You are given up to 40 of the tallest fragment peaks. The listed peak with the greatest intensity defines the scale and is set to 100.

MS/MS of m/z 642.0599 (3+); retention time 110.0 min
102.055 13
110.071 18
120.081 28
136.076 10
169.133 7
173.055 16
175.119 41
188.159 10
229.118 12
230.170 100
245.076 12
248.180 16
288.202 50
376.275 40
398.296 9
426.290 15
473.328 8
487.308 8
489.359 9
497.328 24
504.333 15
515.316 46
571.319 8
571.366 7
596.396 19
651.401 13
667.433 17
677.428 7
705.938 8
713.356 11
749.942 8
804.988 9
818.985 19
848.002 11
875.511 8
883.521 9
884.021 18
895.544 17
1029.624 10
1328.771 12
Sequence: [+229.1629]-PVAVALDTK[+229.1629]GPEIR (99%)
Modified residues: a TMT 6/10/11-plex tag on the N-terminus and a TMT 6/10/11-plex tag on K9
Chemical formula: C81[13C]8H152N20[15N]2O24
Theoretical neutral mass: 1923.1559 Da
Error: +1.0 ppm
Matched intensity: 61%
Cleavages seen: 9 of 13
From protein: Pyruvate kinase PKM (Pkm, P52480)
Order taken from the database: P1-V2, L6-D7, T8-K9, P11-E12
Fragment assignments: imm. E 102.055, y1 175.119, int LD 229.118, whole tag 230.170, y2 288.202, a2 398.296, b2 426.290, b3 497.328, y7^2 515.316, y5 571.319, b4 596.396, b5 667.433, b9^2 677.428, b10^2 705.938, y12^2 749.942, b12^2 818.985, b7 895.544, y7 1029.624, y10 1328.771

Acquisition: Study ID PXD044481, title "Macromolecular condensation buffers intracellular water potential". Organism: Mus musculus. Conditions of this sample: material: primary lung fibroblasts; tmt channels: control, hypoosmotic, hyperosmotic, low temperature, high temperature (duplicates) mixed in one run. The peptides result from digestion with trypsin. Spectra were acquired by HCD fragmentation; the instrument was Q Exactive.